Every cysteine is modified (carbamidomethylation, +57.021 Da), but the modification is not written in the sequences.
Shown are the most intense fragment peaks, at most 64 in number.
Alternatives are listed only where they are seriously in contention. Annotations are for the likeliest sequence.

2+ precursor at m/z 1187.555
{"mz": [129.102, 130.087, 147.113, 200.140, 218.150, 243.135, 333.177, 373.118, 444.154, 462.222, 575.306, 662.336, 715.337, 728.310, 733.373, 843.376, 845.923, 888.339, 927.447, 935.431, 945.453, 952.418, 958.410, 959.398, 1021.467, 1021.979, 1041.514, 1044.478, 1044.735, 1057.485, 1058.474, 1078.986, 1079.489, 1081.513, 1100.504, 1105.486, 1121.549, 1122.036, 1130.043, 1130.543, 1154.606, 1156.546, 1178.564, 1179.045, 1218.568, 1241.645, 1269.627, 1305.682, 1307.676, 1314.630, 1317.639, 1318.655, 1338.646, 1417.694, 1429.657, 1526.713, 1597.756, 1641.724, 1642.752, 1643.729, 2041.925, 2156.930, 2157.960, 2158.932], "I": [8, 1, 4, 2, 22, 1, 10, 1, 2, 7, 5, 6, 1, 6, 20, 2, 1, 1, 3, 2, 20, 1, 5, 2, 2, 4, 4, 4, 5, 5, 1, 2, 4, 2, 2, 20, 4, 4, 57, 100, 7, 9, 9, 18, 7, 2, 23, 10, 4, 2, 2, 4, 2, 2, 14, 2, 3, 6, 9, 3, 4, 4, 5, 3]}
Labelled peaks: 147.113 (y1 +K), 218.150 (y2 +A), 333.177 (y3 +D), 462.222 (y4 +E), 575.306 (y5 +L), 662.336 (y6 +S), 733.373 (y7 +A), 945.453 (y9 +PD), 1105.486 (y10 +C), 1218.568 (y11 +I), 1317.639 (y12 +V), 1081.513 (y19++), 1130.043 (y20++ +P), 843.376 (b7), 958.410 (b8 +D), 1057.485 (b9 +V), 1156.546 (b10 +V), 1269.627 (b11 +I), 1429.657 (b12 +C), 715.337 (b12++), 1526.713 (b13 +P), 1641.724 (b14 +D), 2041.925 (b18), 1021.467 (b18++), 1078.986 (b19++ +D), 129.102 (y1-H2O), 130.087 (y1-NH3), 200.140 (y2-H2O), 927.447 (y9-H2O), 1179.045 (parent-NH3++), 243.135 (internal-LE), 373.118 (internal-CPD), 444.154 (internal-CPDA), 1079.489 (b19++ M+1), 1130.543 (y20++ M+1)
Match: DPVQCSRDVVICPDASLEDAK
Probability: 0.99
Modified residues: only the fixed ones | Matched intensity: 79% | Taxon: Homo sapiens | Neutral mass: 2373.095 Da | Residues the ladder does not order: V3-R7

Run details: Organism: Homo sapiens. Recorded for this sample: method: Q Exactive, LC-MS/MS. Proteins were cut into peptides with trypsin. The fragmentation method was HCD.